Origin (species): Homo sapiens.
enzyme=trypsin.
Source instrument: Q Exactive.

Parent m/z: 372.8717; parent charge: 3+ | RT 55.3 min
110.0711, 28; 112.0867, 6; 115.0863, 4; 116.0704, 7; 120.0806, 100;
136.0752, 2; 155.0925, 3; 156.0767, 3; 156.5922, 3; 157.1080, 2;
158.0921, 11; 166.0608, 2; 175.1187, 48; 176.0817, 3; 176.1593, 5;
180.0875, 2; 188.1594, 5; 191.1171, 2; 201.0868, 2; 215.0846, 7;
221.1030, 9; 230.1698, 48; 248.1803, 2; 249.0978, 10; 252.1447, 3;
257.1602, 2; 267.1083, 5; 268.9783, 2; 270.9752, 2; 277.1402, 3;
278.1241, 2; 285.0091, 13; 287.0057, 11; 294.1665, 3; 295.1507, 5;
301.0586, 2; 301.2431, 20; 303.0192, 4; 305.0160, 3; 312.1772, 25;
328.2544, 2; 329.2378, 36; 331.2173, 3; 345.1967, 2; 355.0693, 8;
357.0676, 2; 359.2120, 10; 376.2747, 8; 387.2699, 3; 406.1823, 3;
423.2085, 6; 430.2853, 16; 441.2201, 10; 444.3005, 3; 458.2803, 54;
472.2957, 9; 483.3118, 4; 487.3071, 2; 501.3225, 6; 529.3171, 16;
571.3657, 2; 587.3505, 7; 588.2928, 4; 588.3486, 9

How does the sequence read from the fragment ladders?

The uncharged mass of the precursor at m/z 372.8717 (3+) is 1115.593 Da.

y ions: C-terminus first, starting mass water plus a proton (19.018):
y1 175.1187: +156.1009 = R
y2 312.1772: +137.0585 = H
y3 441.2201: +129.0429 = E
y4 588.2928: +147.0727 = F
Taking the last y ion from MH+ leaves 528.31 = a gap that could be L/I + W, after taking off the terminal +229.16

Series: b; read from: N-terminus; start: a proton (1.007):
b1 329.2378: +328.2305 = V with the terminal +229.16
b2 458.2803: +129.0425 = E
b3 529.3171: +71.0368 = A

The matched sequence, (tmt)-VEAFEHR, has a theoretical mass of 1115.593 Da.

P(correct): 99%
Assignments: 110.0711 [Imm-H], 112.0867 [Imm-R-NH3], 120.0806 [Imm-F], 156.5922 [y2^2+], 157.1080 [y1-H2O], 158.0921 [y1-NH3], 175.1187 [y1], 201.0868 [internal EA], 230.1698 [cleaved tag], 249.0978 [internal EH-H2O], 267.1083 [internal EH], 294.1665 [y2-H2O], 295.1507 [y2-NH3], 301.2431 [a1], 312.1772 [y2], 329.2378 [b1], 423.2085 [y3-H2O], 430.2853 [a2], 441.2201 [y3], 458.2803 [b2], 501.3225 [a3], 529.3171 [b3], 588.2928 [y4]